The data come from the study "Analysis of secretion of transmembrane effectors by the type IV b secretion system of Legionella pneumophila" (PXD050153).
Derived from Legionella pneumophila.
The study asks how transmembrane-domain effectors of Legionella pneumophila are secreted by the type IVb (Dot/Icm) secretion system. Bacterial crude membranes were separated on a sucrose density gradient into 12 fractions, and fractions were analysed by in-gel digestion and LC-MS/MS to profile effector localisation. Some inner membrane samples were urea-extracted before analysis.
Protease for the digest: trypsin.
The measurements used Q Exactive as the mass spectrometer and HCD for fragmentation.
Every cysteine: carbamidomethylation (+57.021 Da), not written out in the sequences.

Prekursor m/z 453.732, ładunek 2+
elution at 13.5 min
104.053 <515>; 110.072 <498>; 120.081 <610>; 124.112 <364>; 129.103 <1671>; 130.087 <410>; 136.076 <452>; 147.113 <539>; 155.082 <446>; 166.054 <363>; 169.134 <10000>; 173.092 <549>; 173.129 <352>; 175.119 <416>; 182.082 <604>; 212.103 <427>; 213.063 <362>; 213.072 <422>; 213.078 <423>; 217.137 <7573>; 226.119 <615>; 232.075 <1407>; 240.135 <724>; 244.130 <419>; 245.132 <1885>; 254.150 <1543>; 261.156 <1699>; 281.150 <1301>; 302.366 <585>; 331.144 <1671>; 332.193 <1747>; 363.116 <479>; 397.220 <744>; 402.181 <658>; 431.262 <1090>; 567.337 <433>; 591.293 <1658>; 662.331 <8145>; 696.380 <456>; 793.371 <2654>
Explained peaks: 147.113 -> y1+, 261.156 -> y2+, 332.193 -> y3+, 431.262 -> y4+, 591.293 -> y5+, 662.331 -> y6+, 793.371 -> y7+, 245.132 -> b2+, 129.103 -> y1-H2O+, 130.087 -> y1-NH3+, 244.130 -> y2-NH3+, 217.137 -> a2+, 232.075 -> internal AC, 331.144 -> internal ACV, 363.116 -> internal MAC, 402.181 -> internal ACVA, 104.053 -> imm(M)
Putative IDs:
#1 LMACVANK	high
PTMs: only the fixed ones; Formula: C37H67N11O11S2; Matched intensity: 60%; Bonds covered: 7 of 7; Precursor neutral mass: 905.449 Da; Cleavage: one end was not made by the enzyme